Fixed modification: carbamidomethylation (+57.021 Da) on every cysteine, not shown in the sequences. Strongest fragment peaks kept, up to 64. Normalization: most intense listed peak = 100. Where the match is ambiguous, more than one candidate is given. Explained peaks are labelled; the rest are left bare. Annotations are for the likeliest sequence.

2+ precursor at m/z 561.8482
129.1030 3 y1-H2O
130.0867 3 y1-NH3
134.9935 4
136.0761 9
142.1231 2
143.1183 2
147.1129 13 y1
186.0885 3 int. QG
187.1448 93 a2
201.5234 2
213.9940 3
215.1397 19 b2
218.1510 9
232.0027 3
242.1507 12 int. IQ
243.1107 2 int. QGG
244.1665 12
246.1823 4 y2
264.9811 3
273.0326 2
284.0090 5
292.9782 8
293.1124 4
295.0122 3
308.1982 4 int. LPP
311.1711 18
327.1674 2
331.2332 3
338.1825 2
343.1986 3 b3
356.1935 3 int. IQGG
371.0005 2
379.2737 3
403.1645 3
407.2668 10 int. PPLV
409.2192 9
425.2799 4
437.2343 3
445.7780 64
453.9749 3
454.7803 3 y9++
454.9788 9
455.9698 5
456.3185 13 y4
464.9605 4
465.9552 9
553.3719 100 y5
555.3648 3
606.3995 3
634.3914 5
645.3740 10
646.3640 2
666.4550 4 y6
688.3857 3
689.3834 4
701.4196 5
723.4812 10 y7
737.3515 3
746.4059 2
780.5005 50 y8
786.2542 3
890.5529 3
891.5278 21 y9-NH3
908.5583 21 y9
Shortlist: {"TIQGGLPPLVK": "firm, 99%"}
PTMs: none
Precursor mass error: +0.9 ppm
Intensity explained: 60%
Bond coverage: 8 of 10
Protein: Paraneoplastic antigen-like protein 5 (PNMA5, Q96PV4)
Measured neutral mass: 1121.682 Da
Stretches of unproven order: T1-I2, P8-L9

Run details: The biological source of the sample is Homo sapiens. Precursor fragmentation: HCD.